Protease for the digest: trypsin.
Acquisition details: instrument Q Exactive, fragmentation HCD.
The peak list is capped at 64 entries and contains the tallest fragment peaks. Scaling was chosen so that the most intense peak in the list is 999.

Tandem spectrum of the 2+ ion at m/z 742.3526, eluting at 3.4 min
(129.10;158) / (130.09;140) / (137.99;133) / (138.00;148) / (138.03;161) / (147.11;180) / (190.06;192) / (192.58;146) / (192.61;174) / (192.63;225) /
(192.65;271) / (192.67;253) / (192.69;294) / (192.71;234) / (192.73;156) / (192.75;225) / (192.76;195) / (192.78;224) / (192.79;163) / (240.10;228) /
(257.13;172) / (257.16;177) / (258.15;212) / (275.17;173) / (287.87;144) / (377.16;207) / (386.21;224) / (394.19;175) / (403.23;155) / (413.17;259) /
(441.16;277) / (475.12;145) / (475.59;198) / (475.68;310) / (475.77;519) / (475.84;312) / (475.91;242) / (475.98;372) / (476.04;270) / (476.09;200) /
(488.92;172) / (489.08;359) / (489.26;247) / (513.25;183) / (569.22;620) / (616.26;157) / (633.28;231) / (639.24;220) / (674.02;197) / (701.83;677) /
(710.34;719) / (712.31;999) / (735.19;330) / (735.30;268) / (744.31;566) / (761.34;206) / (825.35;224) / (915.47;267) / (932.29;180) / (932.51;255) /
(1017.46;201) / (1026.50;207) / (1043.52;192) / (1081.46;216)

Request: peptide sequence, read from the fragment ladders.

Precursor m/z 742.3526 at 2+ works out to 1482.691 Da neutral mass.

From a start of water plus a proton (19.018), the y ions read from the C-terminal end:
y1 147.11: +128.09 = K
y2 275.17: +128.06 = Q
y3 403.23: +128.06 = Q
y(n) 915.47: +512.24 = an open gap
y(n) 1043.52: +128.05 = Q
Going from the last y ion to the whole peptide (MH+): 440.18 = an open gap

b-ion series, N-terminus onward, starting at 1.007 (a proton):
b1 190.06: +189.05 = M(+15.99) with the terminal +42.01
b3 441.16: +251.10 = a gap that could be H + N
b4 569.22: +128.06 = Q
b6 825.35: +256.13 = possibly Q + Q
b8 1081.46: +256.11 = possibly Q + Q
Interval from the last b ion to the full peptide (MH+ less H2O): 384.23 = an open gap

What the steps support is (+42.01)-M(+15.99)(251.10 Da)Q(256.13 Da)(256.11 Da)QQK; they leave the rest open.

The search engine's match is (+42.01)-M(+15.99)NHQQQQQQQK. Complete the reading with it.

251.10: NH, 251.102 by calculation
256.13: QQ, 256.117 by calculation
256.11: QQ, 256.117 by calculation
Total: 1482.663 Da calculated, 1482.691 Da from the precursor.

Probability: 0.90
Assignments: 129.10 -> y1-H2O; 130.09 -> y1-NH3; 147.11 -> y1; 190.06 -> b1; 240.10 -> b2-CH4SO; 257.16 -> y2-H2O; 258.15 -> y2-NH3; 275.17 -> y2; 377.16 -> b3-CH4SO; 386.21 -> y3-NH3; 394.19 -> int(HQQ); 403.23 -> y3; 413.17 -> b6++; 441.16 -> b3; 569.22 -> b4; 710.34 -> precursor-CH4SO++; 761.34 -> b6-CH4SO; 825.35 -> b6; 915.47 -> y7; 1017.46 -> b8-CH4SO; 1026.50 -> y8-NH3; 1043.52 -> y8; 1081.46 -> b8